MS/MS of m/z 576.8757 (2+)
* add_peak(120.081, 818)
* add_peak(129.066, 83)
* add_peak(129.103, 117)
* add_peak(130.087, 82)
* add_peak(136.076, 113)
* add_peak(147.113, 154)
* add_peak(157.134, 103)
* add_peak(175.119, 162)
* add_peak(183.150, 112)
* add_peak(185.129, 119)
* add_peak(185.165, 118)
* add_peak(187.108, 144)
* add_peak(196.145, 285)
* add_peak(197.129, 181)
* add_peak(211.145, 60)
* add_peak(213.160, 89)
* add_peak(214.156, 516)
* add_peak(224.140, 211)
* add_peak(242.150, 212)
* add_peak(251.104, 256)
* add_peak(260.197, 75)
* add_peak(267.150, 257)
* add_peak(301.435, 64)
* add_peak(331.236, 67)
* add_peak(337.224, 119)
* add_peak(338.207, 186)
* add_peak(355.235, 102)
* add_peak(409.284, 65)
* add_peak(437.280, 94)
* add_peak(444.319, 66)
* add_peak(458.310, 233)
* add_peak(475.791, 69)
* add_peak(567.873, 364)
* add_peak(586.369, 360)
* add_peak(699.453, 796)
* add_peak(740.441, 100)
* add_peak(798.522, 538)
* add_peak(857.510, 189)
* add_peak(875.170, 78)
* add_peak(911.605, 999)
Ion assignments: y1+ 175.12; y4+ 458.31; y5+ 586.37; y6+ 699.45; y7+ 798.52; y8+ 911.61; b2+ 242.15; b3+ 355.24; b2-H2O+ 224.14; b3-H2O+ 337.22; b3-NH3+ 338.21; b4-NH3+ 437.28; a2+ 214.16; precursor-H2O++ 567.87; internal LV-CO 185.17; internal LV 213.16
Best match: QILVLQGLIR (0.99)
Mass error: -1.9 ppm
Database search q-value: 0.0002
Protein match: E3 ubiquitin-protein ligase UBR4 isoform X1 (ubr4, A0AC58IL79)
Protein positions: 3955-3964
Observed mass: 1151.737 Da

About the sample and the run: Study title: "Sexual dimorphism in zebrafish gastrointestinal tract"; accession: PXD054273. Species of origin: Danio rerio. Sample details: material: gastrointestinal tract. Proteins were proteolysed with trypsin. Data were collected with HCD fragmentation on Q Exactive HF.